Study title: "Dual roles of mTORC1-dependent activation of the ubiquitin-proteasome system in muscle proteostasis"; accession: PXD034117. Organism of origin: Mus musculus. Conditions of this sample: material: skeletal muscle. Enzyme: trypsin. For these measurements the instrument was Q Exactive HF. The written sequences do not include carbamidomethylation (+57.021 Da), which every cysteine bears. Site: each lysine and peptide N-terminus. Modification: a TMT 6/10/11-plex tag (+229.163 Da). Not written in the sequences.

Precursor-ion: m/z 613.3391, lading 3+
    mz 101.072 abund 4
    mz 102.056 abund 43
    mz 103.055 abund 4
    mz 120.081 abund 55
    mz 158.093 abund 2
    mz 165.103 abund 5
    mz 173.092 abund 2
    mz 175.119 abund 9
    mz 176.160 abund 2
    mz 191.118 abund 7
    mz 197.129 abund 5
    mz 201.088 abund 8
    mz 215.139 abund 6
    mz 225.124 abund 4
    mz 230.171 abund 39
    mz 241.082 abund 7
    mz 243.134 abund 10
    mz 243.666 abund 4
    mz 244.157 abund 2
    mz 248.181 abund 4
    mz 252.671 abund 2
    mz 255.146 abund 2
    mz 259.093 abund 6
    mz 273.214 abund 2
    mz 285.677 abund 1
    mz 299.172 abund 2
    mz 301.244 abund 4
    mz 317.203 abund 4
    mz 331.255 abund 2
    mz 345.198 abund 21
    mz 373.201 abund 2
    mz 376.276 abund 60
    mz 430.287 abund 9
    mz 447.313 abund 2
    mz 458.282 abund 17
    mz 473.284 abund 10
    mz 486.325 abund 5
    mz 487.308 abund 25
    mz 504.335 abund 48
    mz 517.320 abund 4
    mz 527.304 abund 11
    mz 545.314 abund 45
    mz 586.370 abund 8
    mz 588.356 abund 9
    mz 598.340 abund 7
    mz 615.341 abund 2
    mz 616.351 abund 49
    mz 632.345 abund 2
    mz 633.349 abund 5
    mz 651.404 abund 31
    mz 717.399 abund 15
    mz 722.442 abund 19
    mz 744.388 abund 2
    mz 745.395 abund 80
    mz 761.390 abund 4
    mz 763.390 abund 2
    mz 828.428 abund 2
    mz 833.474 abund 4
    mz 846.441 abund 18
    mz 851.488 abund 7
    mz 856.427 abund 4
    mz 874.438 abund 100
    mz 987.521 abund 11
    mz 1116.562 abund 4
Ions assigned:
* 376.28 = y1 +K
* 504.34 = y2 +Q
* 252.67 = y2(2+)
* 651.40 = y3 +F
* 722.44 = y4 +A
* 851.49 = y5 +E
* 345.20 = b1 +D
* 458.28 = b2 +L
* 545.31 = b3 +S
* 616.35 = b4 +A
* 745.40 = b5 +E
* 874.44 = b6 +E
* 987.52 = b7 +L
* 1116.56 = b8 +E
* 486.33 = y2-H2O
* 487.31 = y2-NH3
* 244.16 = y2-NH3(2+)
* 833.47 = y5-H2O
* 527.30 = b3-H2O
* 598.34 = b4-H2O
* 856.43 = b6-H2O
* 317.20 = a1
* 430.29 = a2
* 517.32 = a3
* 588.36 = a4
* 717.40 = a5
* 846.44 = a6
* 173.09 = AE-CO internal
* 201.09 = AE internal
* 215.14 = EL-CO internal
* 225.12 = EL-H2O internal
* 241.08 = EE-H2O internal
* 243.13 = EL internal
* 259.09 = EE internal
* 101.07 = imm(Q)
* 102.06 = imm(E)
* 120.08 = imm(F)
* 230.17 = tag ion
Suggested sequence: DLSAEELEAFQK
Match probability: 0.99
Could also be: none in contention
Explained intensity: 90%; Bond coverage: 11 of 11; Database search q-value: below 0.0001; Protein match: Large ribosomal subunit protein uL11m (Mrpl11, Q9CQF0); Location: 158-169; Taxon: Mus musculus; Order not shown by the fragments: none